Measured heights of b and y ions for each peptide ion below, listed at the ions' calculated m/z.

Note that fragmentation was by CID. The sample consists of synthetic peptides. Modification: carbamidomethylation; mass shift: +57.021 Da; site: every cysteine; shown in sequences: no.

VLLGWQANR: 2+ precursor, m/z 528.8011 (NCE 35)
```text
175.119, 0.02 y1
213.160, 0.42 b2
289.162, 0.09 y2
326.244, 0.15 b3
337.672, 0.07 y5++
360.199, 0.19 y3
366.183, 0.01 y6++
383.265, 0.08 b4
422.725, 1.00 y7++
479.267, 0.15 y8++
488.258, 0.29 y4
569.345, 0.12 b5
674.337, 0.25 y5
697.403, 0.09 b6
731.358, 0.78 y6
768.440, 0.06 b7
844.442, 0.84 y7
882.483, 0.02 b8
957.526, 0.01 y8
```

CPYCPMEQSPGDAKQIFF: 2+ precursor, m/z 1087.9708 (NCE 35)
```text
313.155, 0.02 y2
421.154, 0.26 b3
426.239, 0.02 y3
511.769, 0.03 y9++
554.297, 0.17 y4
555.285, 0.10 y10++
581.185, 0.37 b4
619.314, 0.10 y11++
678.237, 0.10 b5
682.392, 0.20 y5
753.429, 0.51 y6
797.882, 0.48 y14++
809.278, 0.26 b6
868.456, 0.18 y7
875.355, 0.29 b15++
925.478, 0.18 y8
931.897, 0.97 b16++
938.320, 0.54 b7
959.429, 0.27 y16++
1005.431, 0.55 b17++
1022.531, 1.00 y9
1066.379, 0.53 b8
1109.563, 0.34 y10
1153.411, 0.47 b9
1237.621, 0.10 y11
1307.485, 0.05 b11
1366.664, 0.21 y12
1422.512, 0.34 b12
1493.549, 0.30 b13
1497.704, 0.09 y13
1594.757, 0.68 y14
1621.644, 0.17 b14
1749.703, 0.04 b15
1754.788, 0.24 y15
1862.787, 0.03 b16
1917.851, 0.05 y16
```

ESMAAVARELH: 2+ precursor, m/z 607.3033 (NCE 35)
```text
217.082, 0.01 b2
269.161, 0.16 y2
313.174, 0.01 y5++
348.122, 0.03 b3
362.709, 0.01 y6++
398.203, 0.07 y3
398.227, 0.07 y7++
419.159, 0.05 b4
433.746, 0.09 y8++
473.227, 0.04 b9++
490.197, 0.07 b5
499.266, 0.15 y9++
529.769, 0.02 b10++
542.782, 0.17 y10++
554.305, 0.16 y4
589.265, 0.17 b6
625.342, 0.58 y5
660.302, 0.02 b7
724.410, 0.46 y6
795.447, 0.44 y7
816.403, 0.08 b8
866.484, 0.21 y8
945.446, 0.40 b9
997.525, 0.03 y9
1058.530, 1.00 b10
```

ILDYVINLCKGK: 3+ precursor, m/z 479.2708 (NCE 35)
```text
147.113, 0.01 y1
204.134, 0.01 y2
227.175, 0.07 b2
303.176, 0.01 y5++
332.229, 0.01 y3
342.202, 0.01 b3
360.197, 0.01 y6++
416.739, 0.01 y7++
466.273, 0.02 y8++
492.260, 0.01 y4
505.266, 0.01 b4
547.805, 0.07 y9++
604.334, 0.01 b5
605.318, 1.00 y10++
605.344, 1.00 y5
645.350, 0.01 b11++
661.860, 0.30 y11++
717.418, 0.01 b6
719.387, 0.01 y6
831.461, 0.01 b7
832.471, 0.01 y7
931.539, 0.01 y8
944.545, 0.01 b8
1094.603, 0.01 y9
```

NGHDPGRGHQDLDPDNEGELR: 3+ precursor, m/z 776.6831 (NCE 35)
```text
261.109, 0.01 b5++
288.203, 0.08 y2
302.158, 0.01 y5++
309.131, 0.04 b3
367.670, 0.01 b7++
396.181, 0.01 b8++
416.693, 0.01 y7++
417.246, 0.01 y3
424.158, 0.38 b4
464.710, 0.03 b9++
465.220, 0.03 y8++
474.267, 0.05 y4
521.210, 0.01 b5
528.740, 0.06 b10++
578.232, 0.03 b6
579.275, 0.01 y10++
586.253, 0.13 b11++
603.310, 0.02 y5
642.795, 0.15 b12++
700.309, 0.53 b13++
700.818, 0.46 y12++
717.353, 0.18 y6
734.333, 0.03 b7
791.354, 0.01 b8
797.858, 0.04 y14++
806.348, 0.05 b15++
832.380, 0.03 y7
863.370, 0.04 b16++
875.909, 0.01 y15++
927.891, 0.02 b17++
928.413, 0.05 b9
929.432, 1.00 y8
956.402, 0.01 b18++
1010.459, 0.21 y18++
1020.923, 0.13 b19++
1044.459, 0.10 y9
1056.472, 0.01 b10
1077.465, 0.03 b20++
1078.989, 0.02 y19++
1107.500, 0.01 y20++
1157.543, 0.10 y10
1171.499, 0.01 b11
1272.570, 0.03 y11
1284.583, 0.01 b12
1399.610, 0.02 b13
1400.629, 0.02 y12
1594.709, 0.01 y14
```

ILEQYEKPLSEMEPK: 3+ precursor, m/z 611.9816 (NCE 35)
```text
187.108, 0.01 y3++
227.175, 0.09 b2
244.166, 0.03 y2
317.149, 0.01 y5++
356.218, 0.03 b3
373.208, 0.02 y3
417.207, 0.01 y7++
465.734, 0.06 y8++
484.277, 0.05 b4
501.269, 0.02 b8++
504.249, 0.03 y4
529.781, 0.04 y9++
557.811, 0.02 b9++
594.302, 0.31 y10++
633.291, 0.03 y5
647.340, 0.02 b5
665.848, 0.01 b11++
675.834, 0.06 y11++
720.323, 0.07 y6
731.368, 0.05 b12++
739.863, 0.20 y12++
776.383, 0.04 b6
795.890, 0.14 b13++
804.385, 1.00 y13++
833.407, 0.02 y7
844.416, 0.02 b14++
860.927, 0.19 y14++
904.477, 0.02 b7
930.460, 0.04 y8
1001.530, 0.01 b8
1058.555, 0.01 y9
1114.614, 0.01 b9
1187.598, 0.01 y10
1201.646, 0.01 b10
```

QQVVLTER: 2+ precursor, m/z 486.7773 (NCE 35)
```text
175.119, 0.10 y1
257.124, 0.04 b2
304.162, 0.14 y2
309.184, 0.01 y5++
356.193, 0.03 b3
358.719, 0.03 y6++
405.209, 0.63 y3
422.748, 0.01 y7++
455.261, 0.02 b4
518.293, 1.00 y4
568.345, 0.01 b5
617.362, 0.28 y5
669.393, 0.01 b6
716.430, 0.20 y6
798.436, 0.01 b7
844.489, 0.01 y7
```

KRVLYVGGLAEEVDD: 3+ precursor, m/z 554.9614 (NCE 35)
```text
249.072, 0.14 y2
249.182, 0.14 b4++
285.203, 0.01 b2
348.140, 0.02 y3
380.247, 0.01 b6++
384.272, 0.01 b3
408.758, 0.01 b7++
437.269, 0.01 b8++
477.183, 0.02 y4
493.811, 0.06 b9++
497.356, 0.01 b4
529.329, 0.05 b10++
593.851, 0.11 b11++
606.225, 0.01 y5
658.372, 0.28 b12++
660.419, 0.01 b5
677.262, 0.02 y6
707.906, 1.00 b13++
759.488, 0.01 b6
765.420, 0.84 b14++
790.346, 0.01 y7
816.509, 0.01 b7
847.368, 0.02 y8
873.531, 0.01 b8
904.389, 0.01 y9
986.615, 0.01 b9
1003.458, 0.01 y10
1166.521, 0.01 y11
1378.674, 0.01 y13
```

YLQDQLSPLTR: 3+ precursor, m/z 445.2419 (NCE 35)
```text
175.119, 0.02 y1
195.129, 0.01 y3++
243.655, 0.34 y4++
276.167, 0.01 y2
277.155, 0.11 b2
287.171, 0.18 y5++
343.713, 0.03 y6++
389.251, 0.05 y3
405.213, 0.03 b3
407.743, 0.03 y7++
465.256, 0.02 y8++
486.303, 1.00 y4
529.285, 0.04 y9++
573.336, 0.21 y5
648.299, 0.17 b5
686.420, 0.02 y6
761.383, 0.22 b6
814.478, 0.01 y7
848.415, 0.12 b7
```

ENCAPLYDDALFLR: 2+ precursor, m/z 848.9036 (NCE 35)
```text
244.093, 0.01 b2
288.203, 0.02 y2
404.123, 0.03 b3
425.227, 0.01 y7++
435.271, 0.10 y3
475.161, 0.07 b4
548.355, 0.05 y4
563.301, 0.01 y9++
572.213, 0.01 b5
611.827, 0.12 y10++
619.393, 0.11 y5
647.346, 0.03 y11++
685.297, 0.02 b6
727.361, 0.08 y12++
734.420, 0.08 y6
963.388, 0.01 b8
1012.510, 0.19 y8
1078.415, 0.01 b9
1125.594, 0.03 y9
1149.452, 0.01 b10
1222.647, 1.00 y10
1262.536, 0.04 b11
1293.684, 0.11 y11
1409.604, 0.02 b12
1453.714, 0.02 y12
1522.688, 0.02 b13
```